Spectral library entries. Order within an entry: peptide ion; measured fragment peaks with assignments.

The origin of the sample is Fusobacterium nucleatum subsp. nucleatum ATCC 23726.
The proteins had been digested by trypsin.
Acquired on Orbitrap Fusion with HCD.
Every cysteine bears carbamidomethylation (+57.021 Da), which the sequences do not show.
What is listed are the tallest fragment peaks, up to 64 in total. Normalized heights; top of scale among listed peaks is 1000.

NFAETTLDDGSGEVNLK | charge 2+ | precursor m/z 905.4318
147.1129 346 <y1>
155.1181 95
173.4523 437
175.1192 150
183.1131 160
185.1288 103
200.1397 1000
201.0874 105
201.1236 186
211.1081 147
213.0872 107
214.1189 182
215.1394 133
217.0975 188
228.1347 821
229.1189 93
234.1242 797 <a2>
240.1349 103
243.1342 95
244.1661 393
245.0925 119 <b2-NH3>
258.1456 179
260.1071 138
260.1975 110 <y2>
262.1192 799 <b2>
265.1189 123
274.1193 139
293.1138 106
294.1821 101
298.1406 102
301.1881 198
312.1924 106
316.1295 149 <b3-NH3>
333.1567 539 <b3>
342.1782 101
343.1620 130 <EVN internal>
344.1210 134
357.1779 595
374.2411 335 <y3>
383.0779 106
406.2125 161
457.2051 140
473.3094 243 <y4>
517.2458 157 <y10(2+)>
520.2431 109
534.2722 205
633.3414 105
658.3065 103
659.3758 138 <y6>
747.3863 193
785.3558 94
803.4293 353 <y8>
846.4522 115
849.3956 98
882.4471 90
918.4576 249 <y9>
1033.4835 350 <y10>
1055.4862 104
1146.5674 185 <y11>
1181.5747 245
1191.5690 192
1247.6207 230 <y12>
1348.6631 182 <y13>
1436.7004 127
Est. probability: 99%

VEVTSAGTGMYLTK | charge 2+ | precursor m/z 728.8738
129.1025 72 <y1-H2O>
136.0759 202 <immonium Y>
147.1131 61 <y1>
166.0978 58
171.0768 39
173.1288 70
175.1194 35
183.1132 76
195.0881 72
201.1239 661 <a2>
211.1196 46
229.1189 1000 <b2>
230.1505 36 <y2-H2O>
234.0993 31
239.1145 226
242.1142 39
248.1612 153 <y2>
249.1610 44 <YL-CO internal>
258.1456 36
270.1457 49
277.1556 30 <YL internal>
283.1450 150
296.1362 35
311.1399 76
312.1565 64 <EVT-H2O internal>
328.1878 90 <b3>
330.1670 37 <EVT internal>
349.1993 53
352.1339 45 <GMY internal>
361.2458 121 <y3>
367.2100 59
369.1781 30
377.1944 35
381.1781 34
395.2049 108
466.2423 250
470.2259 30
487.1987 44
524.3099 162 <y4>
588.2468 36
605.2780 34
650.2625 41
655.3508 54 <y5>
661.2971 44
678.3230 118
712.3726 125 <y6>
719.8780 89
751.3106 31
813.4197 71 <y7>
848.4293 104
852.4297 39 <y8-H2O>
870.4393 306 <y8>
941.4791 157 <y9>
949.4764 193
983.5059 32
1010.5007 33 <y10-H2O>
1028.5115 200 <y10>
1062.5612 149
1129.5587 209 <y11>
1146.5712 39
1218.6514 213
1228.6278 75 <y12>
1319.6996 114
1329.6836 46
Est. probability: 99%